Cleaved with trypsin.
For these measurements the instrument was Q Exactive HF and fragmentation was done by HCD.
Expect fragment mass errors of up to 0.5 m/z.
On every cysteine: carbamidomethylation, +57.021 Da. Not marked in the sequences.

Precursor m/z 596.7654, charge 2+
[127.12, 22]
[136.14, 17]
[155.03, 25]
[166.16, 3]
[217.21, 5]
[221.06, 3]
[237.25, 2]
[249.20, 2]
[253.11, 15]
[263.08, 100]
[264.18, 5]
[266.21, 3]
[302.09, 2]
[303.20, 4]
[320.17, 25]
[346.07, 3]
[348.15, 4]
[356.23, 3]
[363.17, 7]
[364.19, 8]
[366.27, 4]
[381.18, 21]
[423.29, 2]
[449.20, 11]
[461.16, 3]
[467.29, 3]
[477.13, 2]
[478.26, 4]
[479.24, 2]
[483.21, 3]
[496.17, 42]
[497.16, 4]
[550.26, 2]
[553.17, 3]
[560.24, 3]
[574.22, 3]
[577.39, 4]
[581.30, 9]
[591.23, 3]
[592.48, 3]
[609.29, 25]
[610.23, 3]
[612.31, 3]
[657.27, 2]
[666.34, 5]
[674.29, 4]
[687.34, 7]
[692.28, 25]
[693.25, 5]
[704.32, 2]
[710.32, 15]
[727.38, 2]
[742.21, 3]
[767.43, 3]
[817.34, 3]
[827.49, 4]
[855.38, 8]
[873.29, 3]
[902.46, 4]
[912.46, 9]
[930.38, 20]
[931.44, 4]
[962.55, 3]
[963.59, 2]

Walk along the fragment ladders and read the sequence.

Precursor m/z 596.7654, charge 2+, neutral mass 1191.516 Da.

y ladder as read from the C-terminus, with water plus a proton (19.018) as the base:
y1 166.16: +147.14 = F
y2 263.08: +96.92 = P
y3 320.17: +57.09 = G
y4 483.21: +163.04 = Y
From the last y ion up to MH+: 709.31 = an unassigned stretch

Start at 1.007 (a proton) and follow the b series from the N-terminus:
b(n) 381.18: +380.17 = an unassigned stretch
b(n) 496.17: +114.99 = D
b(n) 609.29: +113.12 = L/I
b(n) 710.32: +101.03 = T
b(n) 873.29: +162.97 = Y
b(n) 930.38: +57.09 = G
MH+ less water exceeds the last b ion by 244.13, corresponding to possibly D + E, or F + P, or L/I + M, or M(+15.99) + P (order not shown)

Partial sequence: [380.17]DLTYGPF. Any L could be I.

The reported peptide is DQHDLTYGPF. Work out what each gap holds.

The gap of 380.17 is DQH, calculated 380.144.
The peptide's calculated mass is 1191.520 Da.

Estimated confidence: secure, 99%
Peak annotations:
* 263.08 = y2
* 496.17 = b4
* 320.17 = y3
* 692.28 = b6-H2O
* 609.29 = b5
* 381.18 = b3
* 930.38 = b8
* 136.14 = immonium Y
* 710.32 = b6
* 581.30 = a5
* 912.46 = b8-H2O
* 855.38 = b7-H2O
* 364.19 = b3-NH3
* 363.17 = b3-H2O
* 478.26 = b4-H2O
* 497.16 = b4 M+1
* 902.46 = a8
* 873.29 = b7
* 610.23 = b5 M+1
* 166.16 = y1
* 483.21 = y4
* 591.23 = b5-H2O